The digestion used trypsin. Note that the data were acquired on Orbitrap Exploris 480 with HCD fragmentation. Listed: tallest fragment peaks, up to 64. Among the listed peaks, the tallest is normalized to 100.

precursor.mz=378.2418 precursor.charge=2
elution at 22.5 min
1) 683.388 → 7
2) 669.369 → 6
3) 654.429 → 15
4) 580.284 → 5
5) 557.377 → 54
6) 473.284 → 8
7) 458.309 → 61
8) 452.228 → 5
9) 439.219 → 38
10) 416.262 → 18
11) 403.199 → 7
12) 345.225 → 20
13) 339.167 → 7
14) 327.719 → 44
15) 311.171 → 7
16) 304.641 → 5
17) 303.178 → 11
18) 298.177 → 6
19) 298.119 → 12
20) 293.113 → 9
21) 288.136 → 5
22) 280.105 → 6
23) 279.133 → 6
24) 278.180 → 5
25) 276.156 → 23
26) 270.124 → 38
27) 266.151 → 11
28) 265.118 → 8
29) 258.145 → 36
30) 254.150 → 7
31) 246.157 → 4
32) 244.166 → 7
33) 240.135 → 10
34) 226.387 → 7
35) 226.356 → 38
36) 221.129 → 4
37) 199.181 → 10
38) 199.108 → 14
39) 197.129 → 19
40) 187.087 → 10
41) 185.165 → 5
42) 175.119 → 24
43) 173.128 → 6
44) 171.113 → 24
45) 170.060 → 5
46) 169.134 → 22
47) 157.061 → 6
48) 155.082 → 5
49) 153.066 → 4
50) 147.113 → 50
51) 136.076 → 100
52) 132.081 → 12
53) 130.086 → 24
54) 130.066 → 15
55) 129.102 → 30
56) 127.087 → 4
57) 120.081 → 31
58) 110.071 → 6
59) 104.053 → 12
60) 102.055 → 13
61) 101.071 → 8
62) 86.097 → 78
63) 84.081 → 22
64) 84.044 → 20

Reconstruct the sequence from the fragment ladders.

The precursor appears at m/z 378.2418 with charge 2+; its neutral mass is 754.469 Da.

y series | from C-terminus | start H2O + H+ (19.018):
y1 175.119: +156.101 = R
y2 246.157: +71.038 = A
y3 345.225: +99.068 = V
y4 458.309: +113.084 = L/I
y5 557.377: +99.068 = V
y6 654.429: +97.052 = P
What is left from the last y ion to MH+: 101.05 = T

Start at 1.007 (a proton) and follow the b series from the N-terminus:
b2 199.108: +198.101 = a gap consistent with P + T
b3 298.177: +99.069 = V

Result: TPVLVAR, 754.470 Da (calculated). The masses do not tell L from I, so that choice is not read from the ladders.

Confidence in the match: near certain
Peak annotations: 86.097 -> imm(L/I), 458.309 -> y4, 557.377 -> y5, 327.719 -> y6++, 175.119 -> y1, 171.113 -> a2, 345.225 -> y3, 654.429 -> y6, 199.108 -> b2, 298.177 -> b3, 246.157 -> y2